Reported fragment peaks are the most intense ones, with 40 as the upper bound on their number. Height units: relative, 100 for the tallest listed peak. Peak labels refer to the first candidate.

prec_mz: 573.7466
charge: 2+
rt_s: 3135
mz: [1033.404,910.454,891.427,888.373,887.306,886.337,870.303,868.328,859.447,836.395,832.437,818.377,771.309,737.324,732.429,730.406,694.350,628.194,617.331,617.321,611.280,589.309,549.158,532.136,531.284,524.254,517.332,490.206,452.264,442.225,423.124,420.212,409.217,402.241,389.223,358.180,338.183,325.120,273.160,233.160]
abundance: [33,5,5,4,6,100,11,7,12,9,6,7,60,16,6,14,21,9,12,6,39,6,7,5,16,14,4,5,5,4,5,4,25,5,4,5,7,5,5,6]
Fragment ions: 886.337 [y(7)] | 771.309 [y(6)] | 611.280 [y(5)] | 1033.404 [y(8)] | 409.217 [y(3)] | 868.328 [y(7)-H2O] | 338.183 [y(2)] | 358.180 [b(3)-H2O]
First choice: LFDC[Carbamidomethyl]SDAYR
Estimated confidence: firm
Modifications: carbamidomethylation on C4 | Chemical formula: C49H71N13O17S | Share of listed intensity explained: 52% | Bonds covered: 6 of 8 | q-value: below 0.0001 | Protein: DNA-directed RNA polymerase II subunit RPB2 (rpb2, Q02061) | Location: 1140-1148 | Taxon: Schizosaccharomyces pombe | Observed mass: 1145.479 Da | Residues whose order the peaks leave open: S5-D6, Y8-R9

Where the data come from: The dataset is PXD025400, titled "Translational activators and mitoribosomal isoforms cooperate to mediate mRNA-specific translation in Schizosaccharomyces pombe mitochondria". Derived from Schizosaccharomyces pombe 927. The study identifies translational activators (Cbp7, Cbp8) and partners controlling Cytb and Cox1 synthesis in fission yeast mitochondria. cMyc-tagged Cbp7, Mrh5 and Ppr4 were immunoprecipitated from mitochondrial extracts, with an untagged wild type as control, and co-purifying proteins were identified by LC-MS/MS. The sample: material: mitochondria; extract: anti-cMyc immunoprecipitate. The protease used was trypsin. Instrument = timsTOF Pro.